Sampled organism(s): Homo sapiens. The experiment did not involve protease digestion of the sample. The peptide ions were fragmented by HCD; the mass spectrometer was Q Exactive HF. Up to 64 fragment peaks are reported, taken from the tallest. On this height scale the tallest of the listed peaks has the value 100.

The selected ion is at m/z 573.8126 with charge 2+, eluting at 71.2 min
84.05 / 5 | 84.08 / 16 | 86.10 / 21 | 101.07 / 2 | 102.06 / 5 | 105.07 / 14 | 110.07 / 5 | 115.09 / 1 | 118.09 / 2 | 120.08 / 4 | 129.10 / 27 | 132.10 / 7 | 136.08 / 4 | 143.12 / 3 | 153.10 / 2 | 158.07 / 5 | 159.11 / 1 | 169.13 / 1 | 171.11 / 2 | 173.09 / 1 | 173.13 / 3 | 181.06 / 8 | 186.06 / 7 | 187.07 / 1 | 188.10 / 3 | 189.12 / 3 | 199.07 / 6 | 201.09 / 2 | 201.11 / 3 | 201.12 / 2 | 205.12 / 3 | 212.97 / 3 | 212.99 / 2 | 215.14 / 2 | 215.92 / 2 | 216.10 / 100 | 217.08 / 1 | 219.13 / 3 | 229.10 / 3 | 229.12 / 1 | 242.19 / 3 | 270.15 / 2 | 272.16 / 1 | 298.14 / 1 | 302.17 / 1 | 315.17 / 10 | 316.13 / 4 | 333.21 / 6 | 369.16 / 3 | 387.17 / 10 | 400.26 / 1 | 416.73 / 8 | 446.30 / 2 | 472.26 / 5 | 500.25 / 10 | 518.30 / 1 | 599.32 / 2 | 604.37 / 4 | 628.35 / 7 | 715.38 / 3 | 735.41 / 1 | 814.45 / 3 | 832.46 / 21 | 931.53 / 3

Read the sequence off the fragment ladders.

The 2+ precursor ion, m/z 573.8126, has neutral mass 1145.611 Da.

From the C-terminus, the y series, with water plus one proton (19.018) as its origin:
y1 118.09: +99.07 = V
y2 205.12: +87.03 = S
y3 333.21: +128.09 = K
y4 446.30: +113.09 = L/I
y6 604.37: +158.07 = a gap that could be A + S, or G + T
y7 735.41: +131.04 = M
y8 832.46: +97.05 = P
y9 931.53: +99.07 = V
End of the y ladder to MH+: 215.09 = a gap that could be N + T, or Q + S

b ions read from the N-terminal end; the starting point is a proton (1.007):
b2 216.10: +215.09 = a gap that could be N + T, or Q + S
b3 315.17: +99.07 = V

Together the steps give [gap 215.09]VPM[gap 158.07]LKSV, with each open stretch written as its mass. I and L are not distinguished.

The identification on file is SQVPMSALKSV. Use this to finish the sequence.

The gap of 215.09 is SQ, calculated 215.091.
The gap of 158.07 is SA, calculated 158.069.
Whole peptide: calculated 1145.611 Da, measured 1145.611.

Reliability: high, 90%
Fragment annotation: 118.09 [y1], 205.12 [y2], 333.21 [y3], 446.30 [y4], 604.37 [y6], 735.41 [y7], 832.46 [y8], 416.73 [y8++], 931.53 [y9], 216.10 [b2], 315.17 [b3], 814.45 [y8-H2O], 199.07 [b2-NH3], 298.14 [b3-NH3], 188.10 [a2], 201.11 [int. PM-CO], 229.10 [int. PM], 242.19 [int. LK], 272.16 [int. SAL], 316.13 [int. PMS], 387.17 [int. PMSA], 400.26 [int. SALK], 500.25 [int. PMSAL], 628.35 [int. PMSALK], 84.05 [imm. Q-NH3], 84.08 [imm. K-NH3], 86.10 [imm. L/I], 101.07 [imm. Q]